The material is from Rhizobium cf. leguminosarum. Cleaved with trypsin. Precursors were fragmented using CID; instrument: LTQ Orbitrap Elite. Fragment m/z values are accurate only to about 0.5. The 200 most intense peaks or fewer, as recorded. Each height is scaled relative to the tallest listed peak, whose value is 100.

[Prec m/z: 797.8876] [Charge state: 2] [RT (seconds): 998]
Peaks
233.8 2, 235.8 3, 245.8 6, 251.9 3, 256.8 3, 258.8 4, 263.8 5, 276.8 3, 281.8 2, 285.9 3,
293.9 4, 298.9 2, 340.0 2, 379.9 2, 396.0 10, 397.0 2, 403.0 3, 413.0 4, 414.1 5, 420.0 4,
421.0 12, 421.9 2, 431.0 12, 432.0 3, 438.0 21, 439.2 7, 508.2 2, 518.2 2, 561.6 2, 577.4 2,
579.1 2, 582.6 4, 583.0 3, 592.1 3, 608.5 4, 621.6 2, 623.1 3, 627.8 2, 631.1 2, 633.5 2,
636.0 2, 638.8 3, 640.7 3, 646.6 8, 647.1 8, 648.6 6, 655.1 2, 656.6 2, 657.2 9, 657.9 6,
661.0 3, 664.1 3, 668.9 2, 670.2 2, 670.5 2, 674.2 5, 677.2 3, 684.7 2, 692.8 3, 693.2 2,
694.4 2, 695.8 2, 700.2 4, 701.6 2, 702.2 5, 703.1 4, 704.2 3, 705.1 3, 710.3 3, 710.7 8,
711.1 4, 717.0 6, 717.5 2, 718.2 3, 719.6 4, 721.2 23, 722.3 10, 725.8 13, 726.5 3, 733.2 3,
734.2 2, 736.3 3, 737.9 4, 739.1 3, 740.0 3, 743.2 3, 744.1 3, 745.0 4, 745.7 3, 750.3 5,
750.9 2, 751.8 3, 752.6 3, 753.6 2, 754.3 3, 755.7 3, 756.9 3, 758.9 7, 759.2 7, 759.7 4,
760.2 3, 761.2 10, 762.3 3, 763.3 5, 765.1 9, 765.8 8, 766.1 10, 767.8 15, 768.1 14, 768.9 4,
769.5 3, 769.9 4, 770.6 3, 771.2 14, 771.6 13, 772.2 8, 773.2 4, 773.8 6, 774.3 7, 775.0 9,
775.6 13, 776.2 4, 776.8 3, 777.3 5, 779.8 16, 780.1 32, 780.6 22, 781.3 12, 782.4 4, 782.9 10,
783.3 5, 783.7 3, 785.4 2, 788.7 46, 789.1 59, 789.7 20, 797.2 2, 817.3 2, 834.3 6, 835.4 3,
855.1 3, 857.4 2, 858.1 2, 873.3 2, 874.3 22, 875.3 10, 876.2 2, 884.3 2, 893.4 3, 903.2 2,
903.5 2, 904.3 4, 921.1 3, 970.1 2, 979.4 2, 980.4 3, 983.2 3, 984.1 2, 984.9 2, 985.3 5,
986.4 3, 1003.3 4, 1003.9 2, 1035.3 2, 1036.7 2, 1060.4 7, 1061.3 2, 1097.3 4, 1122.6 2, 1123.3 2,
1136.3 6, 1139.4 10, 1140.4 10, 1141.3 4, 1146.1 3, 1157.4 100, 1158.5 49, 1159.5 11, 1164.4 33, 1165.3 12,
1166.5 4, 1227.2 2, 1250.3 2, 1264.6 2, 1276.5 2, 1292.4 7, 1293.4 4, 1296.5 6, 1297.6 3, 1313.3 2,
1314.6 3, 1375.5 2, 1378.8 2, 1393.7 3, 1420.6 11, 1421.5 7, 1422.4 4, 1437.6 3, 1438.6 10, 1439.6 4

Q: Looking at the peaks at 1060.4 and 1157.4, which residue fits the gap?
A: The peaks are 97.0 apart, matching proline (P) with residue mass 97.1.

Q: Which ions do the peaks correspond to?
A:
- y3, 431.0
- y6, 674.2
- y7, 761.2
- y8, 874.3
- y10, 1060.4
- y11, 1157.4
- y13(2+), 725.8
- b4, 438.0
- b6, 592.1
- b7, 721.2
- b8, 834.3
- b11, 1035.3
- b12, 1164.4
- b13, 1292.4
- b14, 1420.6
- y3-NH3, 414.1
- y7-H2O, 743.2
- y9-H2O, 985.3
- y11-H2O, 1139.4
- y12-NH3, 1296.5
- b4-NH3, 421.0
- b9-NH3, 904.3
- y6-NH3 or y12(2+), 657.2
- precursor-H2O(2+), 789.1
- b4-NH3 iso1, 421.9
- y3 iso1, 432.0
- b4 iso1, 439.2
- b7 iso1, 722.3
- y7 iso1, 762.3
- b8 iso1, 835.4
- y8 iso1, 875.3
- y10 iso1, 1061.3
- y11 iso1, 1158.5
- b12 iso1, 1165.3
- b13 iso1, 1293.4
- y12-NH3 iso1, 1297.6
- b14 iso1, 1421.5

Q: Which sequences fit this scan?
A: GSHRPGELSGGEQQR, 99%

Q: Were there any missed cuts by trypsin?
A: None.

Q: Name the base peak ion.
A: m/z 1157.4 corresponds to y11, i.e. the last 11 residues (PGELSGGEQQR), charge 1+.

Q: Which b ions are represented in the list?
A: b4, b6, b7, b8, b11, b12, b13 and b14.

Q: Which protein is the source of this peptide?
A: ABC transporter (A4A59_27750, A0A154ICN4, Rhizobium leguminosarum), residues 140 to 154; it is shared, with other genes numbering 12.